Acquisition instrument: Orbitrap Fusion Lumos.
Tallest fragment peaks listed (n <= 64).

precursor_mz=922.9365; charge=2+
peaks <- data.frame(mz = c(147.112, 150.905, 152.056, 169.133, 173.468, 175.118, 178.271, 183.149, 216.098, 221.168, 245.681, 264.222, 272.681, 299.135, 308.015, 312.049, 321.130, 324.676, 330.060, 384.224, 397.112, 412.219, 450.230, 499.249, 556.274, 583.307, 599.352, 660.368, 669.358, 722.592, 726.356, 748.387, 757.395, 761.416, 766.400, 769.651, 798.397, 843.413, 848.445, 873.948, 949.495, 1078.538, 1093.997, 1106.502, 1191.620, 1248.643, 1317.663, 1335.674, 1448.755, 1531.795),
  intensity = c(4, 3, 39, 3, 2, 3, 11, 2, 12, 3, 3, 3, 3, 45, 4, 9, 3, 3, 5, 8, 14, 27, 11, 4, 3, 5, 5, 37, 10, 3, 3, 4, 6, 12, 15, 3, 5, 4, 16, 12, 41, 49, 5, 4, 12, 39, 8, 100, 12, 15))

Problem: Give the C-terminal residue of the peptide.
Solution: Arginine, R.

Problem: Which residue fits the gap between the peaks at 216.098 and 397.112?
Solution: It works out to 181.014, which fits threonine (T) with phosphorylation (residue mass 181.014).

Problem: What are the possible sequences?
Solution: SQT(+79.97)ISGLETSTPISSTR
Est. probability: 98%

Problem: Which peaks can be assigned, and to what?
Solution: 175.118 = y1; 216.098 = b2; 299.135 = b3-98; 397.112 = b3; 412.219 = b4-98; 450.230 = y4; 499.249 = b5-98; 556.274 = b6-98; 660.368 = y6; 669.358 = b7-98; 761.416 = y7; 766.400 = y15-98^2; 798.397 = b8-98; 848.445 = y8; 873.948 = p-98^2; 949.495 = y9; 1078.538 = y10; 1191.620 = y11; 1248.643 = y12; 1317.663 = y13-18; 1335.674 = y13; 1448.755 = y14; 1531.795 = y15-98

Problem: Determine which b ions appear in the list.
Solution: b2 and b3.

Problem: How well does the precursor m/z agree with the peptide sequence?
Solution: Against the calculated m/z of 922.9355, the error is +1.1 ppm.

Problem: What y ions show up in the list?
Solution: y1, y4, y6, y7, y8, y9, y10, y11, y12, y13 and y14.